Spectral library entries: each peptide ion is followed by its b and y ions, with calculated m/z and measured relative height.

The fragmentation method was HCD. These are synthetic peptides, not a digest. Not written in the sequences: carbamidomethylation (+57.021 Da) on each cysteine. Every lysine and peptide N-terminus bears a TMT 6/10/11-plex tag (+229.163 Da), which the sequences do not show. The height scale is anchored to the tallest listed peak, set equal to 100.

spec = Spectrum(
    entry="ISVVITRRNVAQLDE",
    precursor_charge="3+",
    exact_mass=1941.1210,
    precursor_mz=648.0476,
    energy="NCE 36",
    peak_list=[(148.060,59,"y1"),(263.087,100,"y2"),(343.254,35,"b1"),(376.171,18,"y3"),(430.286,24,"b2"),(499.832,18,"b7^2"),(504.230,6,"y4"),(529.355,71,"b3"),(577.882,24,"b8^2"),(628.423,71,"b4"),(634.904,6,"b9^2"),(674.336,6,"y6"),(684.438,12,"b10^2"),(719.956,24,"b11^2"),(741.507,12,"b5"),(783.986,24,"b12^2"),(800.444,24,"y14^2"),(944.480,6,"y8")]
)

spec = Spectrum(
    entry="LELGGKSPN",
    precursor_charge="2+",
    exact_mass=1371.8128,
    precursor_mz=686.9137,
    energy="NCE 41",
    peak_list=[(133.061,3,"y1"),(230.114,16,"y2"),(317.146,5,"y3"),(343.254,48,"b1"),(472.297,100,"b2"),(528.845,20,"b6^2"),(572.361,20,"b7^2"),(585.381,36,"b3"),(642.402,29,"b4"),(674.403,9,"y4"),(699.424,21,"b5"),(731.425,13,"y5"),(788.446,31,"y6"),(901.530,32,"y7"),(1030.573,16,"y8"),(1056.682,3,"b6")]
)

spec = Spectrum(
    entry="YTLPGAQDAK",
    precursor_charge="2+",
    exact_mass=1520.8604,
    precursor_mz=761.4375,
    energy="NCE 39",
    peak_list=[(376.276,29,"y1"),(393.234,57,"b1"),(447.313,89,"y2"),(458.258,8,"y7^2"),(494.281,100,"b2"),(562.340,16,"y3"),(607.365,49,"b3"),(690.398,9,"y4"),(704.418,2,"b4"),(761.435,66,"y5"),(818.457,10,"y6"),(832.477,4,"b6"),(915.510,68,"y7"),(960.535,2,"b7"),(1028.594,6,"y8"),(1075.562,8,"b8"),(1129.641,7,"y9"),(1146.599,2,"b9")]
)

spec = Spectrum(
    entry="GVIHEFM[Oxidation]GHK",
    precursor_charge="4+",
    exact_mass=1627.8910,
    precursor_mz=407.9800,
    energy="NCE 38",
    peak_list=[(257.171,31,"y2^2"),(285.682,12,"y3^2"),(287.192,32,"b1"),(318.705,37,"b4^2"),(359.199,4,"y4^2"),(376.276,83,"y1"),(377.525,1,"y7^3"),(383.226,36,"b5^2"),(386.260,100,"b2"),(432.734,3,"y5^2"),(456.761,11,"b6^2"),(497.255,2,"y6^2"),(499.344,75,"b3"),(513.335,11,"y2"),(530.278,1,"b7^2"),(565.784,1,"y7^2"),(570.356,15,"y3"),(636.403,5,"b4"),(765.446,1,"b5")]
)

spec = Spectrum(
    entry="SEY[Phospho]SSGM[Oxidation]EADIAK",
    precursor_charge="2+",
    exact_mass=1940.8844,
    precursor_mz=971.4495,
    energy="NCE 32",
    peak_list=[(317.202,25,"b1"),(376.276,72,"y1"),(446.245,27,"b2"),(447.313,58,"y2"),(560.397,100,"y3"),(675.424,17,"y4"),(689.274,19,"b3"),(746.461,22,"y5"),(776.307,10,"b4"),(863.339,7,"b5"),(875.504,14,"y6"),(920.360,9,"b6"),(1067.395,3,"b7"),(1079.560,3,"y8"),(1166.592,4,"y9"),(1196.438,5,"b8"),(1253.625,3,"y10"),(1267.475,4,"b9"),(1382.502,14,"b10"),(1495.586,4,"b11"),(1566.623,6,"b12")]
)

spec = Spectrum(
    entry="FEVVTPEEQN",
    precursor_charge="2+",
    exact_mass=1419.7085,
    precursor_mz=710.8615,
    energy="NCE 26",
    peak_list=[(133.061,4,"y1"),(261.119,8,"y2"),(390.162,2,"y3"),(506.281,3,"b2"),(605.350,11,"b3"),(616.257,30,"y5"),(704.418,32,"b4"),(717.305,7,"y6"),(805.466,100,"b5"),(1031.561,23,"b7"),(1160.604,28,"b8"),(1288.662,2,"b9")]
)

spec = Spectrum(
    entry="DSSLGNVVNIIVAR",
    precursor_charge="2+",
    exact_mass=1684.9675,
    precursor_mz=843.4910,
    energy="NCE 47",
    peak_list=[(175.119,100,"y1"),(246.156,20,"y2"),(345.197,72,"b1"),(432.229,32,"b2"),(458.309,12,"y4"),(519.261,51,"b3"),(571.393,8,"y5"),(632.345,31,"b4"),(685.436,5,"y6"),(689.367,39,"b5"),(784.504,4,"y7"),(803.410,98,"b6"),(883.572,2,"y8"),(902.478,32,"b7"),(997.615,2,"y9"),(1001.547,8,"b8"),(1054.637,5,"y10"),(1115.589,9,"b9"),(1167.721,1,"y11"),(1254.753,2,"y12"),(1341.785,6,"y13")]
)

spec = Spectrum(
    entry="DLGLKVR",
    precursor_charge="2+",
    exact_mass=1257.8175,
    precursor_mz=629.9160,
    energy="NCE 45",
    peak_list=[(175.119,100,"y1"),(274.187,10,"y2"),(345.197,96,"b1"),(457.821,30,"y6^2"),(458.281,18,"b2"),(493.326,9,"b5^2"),(515.303,46,"b3"),(542.860,5,"b6^2"),(628.387,32,"b4"),(631.445,8,"y3"),(744.529,3,"y4"),(801.551,17,"y5"),(914.635,85,"y6"),(985.645,6,"b5")]
)

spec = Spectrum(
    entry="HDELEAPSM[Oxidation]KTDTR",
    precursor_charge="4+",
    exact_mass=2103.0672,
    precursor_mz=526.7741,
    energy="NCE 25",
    peak_list=[(241.632,5,"b2^2"),(276.167,23,"y2"),(306.153,30,"b3^2"),(362.695,32,"b4^2"),(367.229,4,"b1"),(394.211,39,"y8^3"),(417.890,14,"y9^3"),(425.253,1,"y5^2"),(427.216,60,"b5^2"),(460.905,1,"y10^3"),(462.735,40,"b6^2"),(482.256,5,"b2"),(498.599,2,"y11^3"),(498.771,2,"y6^2"),(542.287,7,"y7^2"),(590.813,100,"y8^2"),(610.310,3,"b12^3"),(611.299,24,"b3"),(626.332,39,"y9^2"),(690.853,39,"y10^2"),(724.383,9,"b4"),(747.395,10,"y11^2"),(811.917,2,"y12^2"),(853.425,11,"b5"),(924.462,15,"b6")]
)

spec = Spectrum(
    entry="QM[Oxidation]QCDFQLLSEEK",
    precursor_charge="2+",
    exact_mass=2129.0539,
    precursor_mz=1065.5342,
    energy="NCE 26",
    peak_list=[(358.229,71,"b1"),(376.276,100,"y1"),(505.318,59,"y2"),(633.323,13,"b3"),(634.361,33,"y3"),(721.393,91,"y4"),(793.353,10,"b4"),(834.477,43,"y5"),(908.380,75,"b5"),(947.561,36,"y6"),(1055.449,16,"b6"),(1075.620,26,"y7"),(1183.507,19,"b7"),(1222.688,79,"y8"),(1296.591,15,"b8"),(1337.715,10,"y9"),(1409.675,24,"b9"),(1497.746,10,"y10"),(1625.804,9,"y11")]
)

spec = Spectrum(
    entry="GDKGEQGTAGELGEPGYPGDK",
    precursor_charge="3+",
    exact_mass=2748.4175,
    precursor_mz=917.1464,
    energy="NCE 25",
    peak_list=[(323.192,2,"y4^2"),(376.276,9,"y1"),(402.219,4,"b2"),(404.724,2,"y5^2"),(473.274,2,"b5^2"),(481.761,22,"y7^2"),(537.303,1,"b6^2"),(546.282,1,"y8^2"),(616.338,3,"b8^2"),(645.377,32,"y4"),(651.856,7,"b9^2"),(680.367,3,"b10^2"),(724.367,2,"y12^2"),(744.888,17,"b11^2"),(801.430,24,"b12^2"),(808.440,2,"y5"),(829.941,8,"b13^2"),(865.462,4,"y6"),(894.462,100,"b14^2"),(942.989,2,"b15^2"),(962.514,47,"y7"),(971.500,5,"b16^2"),(1053.031,35,"b17^2"),(1091.557,2,"y8"),(1148.578,11,"y9"),(1174.610,5,"y19^2"),(1187.582,11,"b20^2"),(1261.663,5,"y10"),(1302.705,1,"b9"),(1447.727,2,"y12"),(1488.769,2,"b11"),(1787.918,6,"b14")]
)

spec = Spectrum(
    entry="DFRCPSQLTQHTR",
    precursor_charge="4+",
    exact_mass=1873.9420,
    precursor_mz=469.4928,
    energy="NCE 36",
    peak_list=[(175.119,54,"y1"),(207.116,15,"y3^2"),(276.167,31,"y2"),(321.670,4,"y5^2"),(324.687,16,"b3^2"),(345.197,42,"b1"),(404.702,32,"b4^2"),(413.226,50,"y3"),(453.229,4,"b5^2"),(492.266,4,"b2"),(496.745,48,"b6^2"),(541.284,43,"y4"),(560.774,100,"b7^2"),(617.316,22,"b8^2"),(642.332,38,"y5"),(648.367,3,"b3"),(667.840,14,"b9^2"),(731.869,6,"b10^2"),(755.416,11,"y6"),(883.474,2,"y7"),(992.482,2,"b6"),(1120.541,3,"b7")]
)